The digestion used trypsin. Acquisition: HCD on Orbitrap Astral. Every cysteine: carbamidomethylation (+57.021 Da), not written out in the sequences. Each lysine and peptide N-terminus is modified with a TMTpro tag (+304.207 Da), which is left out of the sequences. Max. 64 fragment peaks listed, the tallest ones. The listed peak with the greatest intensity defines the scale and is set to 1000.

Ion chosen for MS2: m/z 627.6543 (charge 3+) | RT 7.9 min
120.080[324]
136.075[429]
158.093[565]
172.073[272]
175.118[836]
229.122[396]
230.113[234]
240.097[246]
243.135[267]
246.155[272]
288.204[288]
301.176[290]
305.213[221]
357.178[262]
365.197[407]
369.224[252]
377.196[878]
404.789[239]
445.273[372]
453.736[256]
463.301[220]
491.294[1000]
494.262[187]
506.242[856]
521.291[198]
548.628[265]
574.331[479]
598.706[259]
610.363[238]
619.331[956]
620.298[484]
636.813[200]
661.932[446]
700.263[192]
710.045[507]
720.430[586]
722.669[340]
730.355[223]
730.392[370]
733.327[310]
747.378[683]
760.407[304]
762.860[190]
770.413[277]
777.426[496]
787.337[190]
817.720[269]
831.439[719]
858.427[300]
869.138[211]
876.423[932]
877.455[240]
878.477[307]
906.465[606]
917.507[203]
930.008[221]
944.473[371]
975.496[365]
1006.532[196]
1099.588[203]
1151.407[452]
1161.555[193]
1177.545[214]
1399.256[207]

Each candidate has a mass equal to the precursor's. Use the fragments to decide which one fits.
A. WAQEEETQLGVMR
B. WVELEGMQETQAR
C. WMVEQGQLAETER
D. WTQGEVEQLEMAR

Option D, WTQGEVEQLEMAR. Per candidate, the matched b and y ions number 2 for A, 3 for B, 2 for C and 12 for D.

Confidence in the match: 99%
Fragment ions:
m/z 175.118: y1
m/z 246.155: y2
m/z 377.196: y3
m/z 506.242: y4
m/z 619.331: y5
m/z 747.378: y6
m/z 876.423: y7
m/z 975.496: y8
m/z 1161.555: y10
m/z 491.294: b1
m/z 777.426: b4
m/z 906.465: b5
m/z 158.093: y1-NH3
m/z 730.355: y6-NH3
m/z 858.427: y7-H2O
m/z 574.331: b2-H2O
m/z 760.407: b4-NH3
m/z 463.301: a1
m/z 230.113: int. TQ
m/z 243.135: int. LE
m/z 357.178: int. VEQ
m/z 305.213: intact tag